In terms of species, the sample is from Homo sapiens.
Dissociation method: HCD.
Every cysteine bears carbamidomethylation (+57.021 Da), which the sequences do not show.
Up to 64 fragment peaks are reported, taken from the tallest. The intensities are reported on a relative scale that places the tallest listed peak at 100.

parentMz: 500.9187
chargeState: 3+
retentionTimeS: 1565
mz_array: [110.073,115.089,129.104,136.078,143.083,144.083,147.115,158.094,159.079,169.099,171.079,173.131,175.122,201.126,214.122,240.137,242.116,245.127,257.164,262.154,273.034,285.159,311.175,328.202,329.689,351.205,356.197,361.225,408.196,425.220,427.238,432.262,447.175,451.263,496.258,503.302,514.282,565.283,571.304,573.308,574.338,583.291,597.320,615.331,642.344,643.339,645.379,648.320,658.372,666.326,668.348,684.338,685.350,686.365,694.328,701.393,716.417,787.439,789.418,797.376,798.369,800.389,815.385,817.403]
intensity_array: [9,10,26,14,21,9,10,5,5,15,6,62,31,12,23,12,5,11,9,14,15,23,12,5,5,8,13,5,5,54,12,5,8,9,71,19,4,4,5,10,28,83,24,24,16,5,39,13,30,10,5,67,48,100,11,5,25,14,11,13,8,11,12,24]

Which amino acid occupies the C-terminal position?
Arginine (R)

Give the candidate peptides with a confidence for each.
[+43.0058]-RRGTTAMTSAYSR (prob. 0.99)

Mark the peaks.
y1: 175.122
y2: 262.154
y3: 425.220
y4: 496.258
y5: 583.291
y6: 684.338
y7: 815.385
y7++: 408.196
b4: 514.282
b5: 615.331
b6: 686.365
b7: 817.403
y1-NH3: 158.094
y2-NH3: 245.127
y5-H2O: 565.283
y6-H2O: 666.326
y7-H2O: 797.376
y7-NH3: 798.369
b5-H2O: 597.320
b7-NH3: 800.389
int(GT): 159.079
immonium Y: 136.078

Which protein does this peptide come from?
Melanoma-associated antigen B4 (MAGEB4, O15481), residues 324 to 336.

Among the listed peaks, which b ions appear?
b4, b5, b6 and b7.

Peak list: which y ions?
y1, y2, y3, y4, y5, y6 and y7.

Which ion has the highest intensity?
At m/z 686.365 the ion is b6, which denotes the first 6 residues (RRGTTA), charge 1+.